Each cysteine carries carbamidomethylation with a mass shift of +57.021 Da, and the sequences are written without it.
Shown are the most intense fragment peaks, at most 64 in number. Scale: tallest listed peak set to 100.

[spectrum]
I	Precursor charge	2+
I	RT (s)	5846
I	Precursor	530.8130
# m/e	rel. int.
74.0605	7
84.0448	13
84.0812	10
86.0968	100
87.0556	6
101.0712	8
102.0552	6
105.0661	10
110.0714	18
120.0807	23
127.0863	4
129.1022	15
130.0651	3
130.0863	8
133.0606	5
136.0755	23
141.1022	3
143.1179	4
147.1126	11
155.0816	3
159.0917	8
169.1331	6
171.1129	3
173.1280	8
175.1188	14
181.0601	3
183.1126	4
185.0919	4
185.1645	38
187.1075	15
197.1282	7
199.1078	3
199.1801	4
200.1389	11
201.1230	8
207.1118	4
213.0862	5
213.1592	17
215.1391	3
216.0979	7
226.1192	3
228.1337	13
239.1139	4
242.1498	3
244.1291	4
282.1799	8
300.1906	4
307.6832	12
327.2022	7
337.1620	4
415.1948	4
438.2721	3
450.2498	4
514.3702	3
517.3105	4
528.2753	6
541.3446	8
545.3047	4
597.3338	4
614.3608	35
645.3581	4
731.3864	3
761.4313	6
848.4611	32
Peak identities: y1 = 175.1188, y5 = 517.3105, y6 = 614.3608, y6^2 = 307.6832, y7 = 761.4313, y8 = 848.4611, b2 = 213.1592, b3 = 300.1906, b3-H2O = 282.1799, b6-H2O = 597.3338, a2 = 185.1645, int. GI-CO = 143.1179, int. GI = 171.1129, int. LS-CO = 173.1280, int. LS-H2O = 183.1126, int. IT-H2O = 197.1282, int. LS = 201.1230, int. IT = 215.1391, int. PAG = 226.1192, int. AGI = 242.1498, imm T = 74.0605, imm L/I = 86.0968, imm F = 120.0807
Best candidate: VLSFPAGITR
Certainty: firm, 98%
Competing matches: n/a
Backbone bonds with an ion: 5 of 9; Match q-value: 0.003; Organism: Mus musculus; Precursor neutral mass: 1059.611 Da

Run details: In terms of species, the sample is from Mus musculus. Conditions of this sample: genotype: wild type. Protease for the digest: trypsin. The spectra come from Q Exactive Plus, and fragmentation was by HCD.